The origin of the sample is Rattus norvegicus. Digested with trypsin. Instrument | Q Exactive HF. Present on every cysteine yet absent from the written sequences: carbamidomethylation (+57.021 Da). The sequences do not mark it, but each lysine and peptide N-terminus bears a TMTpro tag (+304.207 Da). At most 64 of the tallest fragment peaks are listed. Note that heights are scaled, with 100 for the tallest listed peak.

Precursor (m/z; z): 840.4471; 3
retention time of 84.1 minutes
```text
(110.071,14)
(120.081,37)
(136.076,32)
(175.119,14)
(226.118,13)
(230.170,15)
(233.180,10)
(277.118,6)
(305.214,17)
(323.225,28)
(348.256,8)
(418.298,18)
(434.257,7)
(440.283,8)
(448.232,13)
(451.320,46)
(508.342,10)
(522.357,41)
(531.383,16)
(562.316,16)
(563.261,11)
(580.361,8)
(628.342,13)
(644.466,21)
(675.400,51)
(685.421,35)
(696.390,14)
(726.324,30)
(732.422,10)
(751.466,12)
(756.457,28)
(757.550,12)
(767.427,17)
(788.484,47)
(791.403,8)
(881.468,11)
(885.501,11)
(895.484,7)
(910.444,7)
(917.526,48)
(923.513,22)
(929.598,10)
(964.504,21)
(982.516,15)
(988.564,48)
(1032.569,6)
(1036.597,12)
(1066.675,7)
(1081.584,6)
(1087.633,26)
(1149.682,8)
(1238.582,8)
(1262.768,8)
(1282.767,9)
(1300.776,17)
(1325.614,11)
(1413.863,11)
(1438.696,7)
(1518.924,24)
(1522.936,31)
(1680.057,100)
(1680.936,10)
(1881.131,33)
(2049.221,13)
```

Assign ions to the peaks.
451.320 -> y1+, 522.357 -> y2+, 685.421 -> y3+, 756.457 -> y4+, 885.501 -> y5+, 1032.569 -> y6+, 434.257 -> b1+, 562.316 -> b2+, 675.400 -> b3+, 788.484 -> b4+, 917.526 -> b5+, 988.564 -> b6+, 1087.633 -> b7+, 120.081 -> Imm-F, 136.076 -> Imm-Y, 305.214 -> tag ion

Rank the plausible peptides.
EQLIEAVNNGDFEAYAK
Probability correct: 0.99

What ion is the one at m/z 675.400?
m/z 675.400 is identified as b3+, representing the first 3 residues (EQL), charge 1+.

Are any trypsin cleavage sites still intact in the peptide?
No.